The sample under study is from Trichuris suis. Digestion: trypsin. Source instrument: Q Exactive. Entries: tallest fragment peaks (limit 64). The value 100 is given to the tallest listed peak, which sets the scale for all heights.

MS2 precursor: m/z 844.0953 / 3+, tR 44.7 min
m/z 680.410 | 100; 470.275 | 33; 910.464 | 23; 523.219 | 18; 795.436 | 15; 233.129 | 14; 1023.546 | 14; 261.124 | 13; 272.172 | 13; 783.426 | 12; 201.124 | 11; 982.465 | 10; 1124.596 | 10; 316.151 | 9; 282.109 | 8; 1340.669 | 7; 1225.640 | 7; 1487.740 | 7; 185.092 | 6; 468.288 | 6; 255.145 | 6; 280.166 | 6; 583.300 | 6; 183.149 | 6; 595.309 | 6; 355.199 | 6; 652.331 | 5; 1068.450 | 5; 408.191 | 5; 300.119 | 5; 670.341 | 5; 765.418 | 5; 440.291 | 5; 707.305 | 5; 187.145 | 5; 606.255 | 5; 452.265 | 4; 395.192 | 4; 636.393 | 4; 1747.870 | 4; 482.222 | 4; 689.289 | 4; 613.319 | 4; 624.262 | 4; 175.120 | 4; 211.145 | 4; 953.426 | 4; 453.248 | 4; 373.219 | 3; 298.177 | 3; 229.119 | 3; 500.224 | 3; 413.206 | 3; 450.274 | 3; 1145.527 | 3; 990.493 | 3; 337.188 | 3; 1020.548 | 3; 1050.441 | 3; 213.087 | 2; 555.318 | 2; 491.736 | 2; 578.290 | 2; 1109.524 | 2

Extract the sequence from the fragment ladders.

Neutral precursor mass: 2529.264 Da, from m/z 844.0953 at charge 3+.

With water plus a proton (19.018) as the starting point, the y ladder from the C-terminus reads:
y1 175.120: +156.102 = R
y2 272.172: +97.052 = P
y3 373.219: +101.047 = T
y4 470.275: +97.056 = P
y6 680.410: +210.135 = a gap (could be L/I + P, in either order)
y7 795.436: +115.026 = D
y8 910.464: +115.028 = D
y9 1023.546: +113.082 = L/I
y10 1124.596: +101.050 = T
y11 1225.640: +101.044 = T
y12 1340.669: +115.029 = D
y13 1487.740: +147.071 = F
y15 1747.870: +260.130 = a gap (could be L/I + M(+15.99), or P + Y, in either order)
The last y ion falls 782.40 short of MH+, which corresponds to a stretch that the mass alone does not identify

b-ion series, N-terminus onward, starting at 1.007 (a proton):
b2 201.124: +200.117 = a gap (could be L/I + S, or T + V, in either order)
b3 316.151: +115.027 = D
b4 413.206: +97.055 = P
b6 613.319: +200.113 = a gap (could be L/I + S, or T + V, in either order)
b7 670.341: +57.022 = G
b8 783.426: +113.085 = L/I

Together the steps give [200.117 Da]DP[200.113 Da]GL[260.130 Da]FDTTLDD[210.135 Da]PTPR, with each open stretch written as its mass. Each L may be isoleucine.

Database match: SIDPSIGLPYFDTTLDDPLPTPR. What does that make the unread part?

- SI: calculated 200.116, observed 200.117
- SI: calculated 200.116, observed 200.113
- PY: calculated 260.116, observed 260.130
- PL: calculated 210.137, observed 210.135
Its calculated mass is 2529.264 Da, and the precursor gives 2529.264.

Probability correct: 0.99
What each peak is:
680.41  y6
470.28  y4
910.46  y8
523.22  internal PYFD
795.44  y7
233.13  internal PY-CO
1023.55  y9
261.12  internal PY
272.17  y2
783.43  b8
201.12  b2
1124.60  y10
316.15  b3
282.11  internal DPS-H2O
1340.67  y12
1225.64  y11
1487.74  y13
185.09  internal PS
255.15  y2-NH3
280.17  internal PSI-H2O
183.15  internal LP-CO
595.31  b6-H2O
355.20  internal PSIG
652.33  b7-H2O
408.19  internal PYF
300.12  internal DPS
670.34  b7
765.42  b8-H2O
452.27  y4-H2O
395.19  b4-H2O
1747.87  y15
482.22  b5-H2O
613.32  b6
624.26  internal PYFDT
175.12  y1
211.15  internal LP
453.25  y4-NH3
373.22  y3
298.18  internal PSI
229.12  internal ID
413.21  b4
213.09  internal DP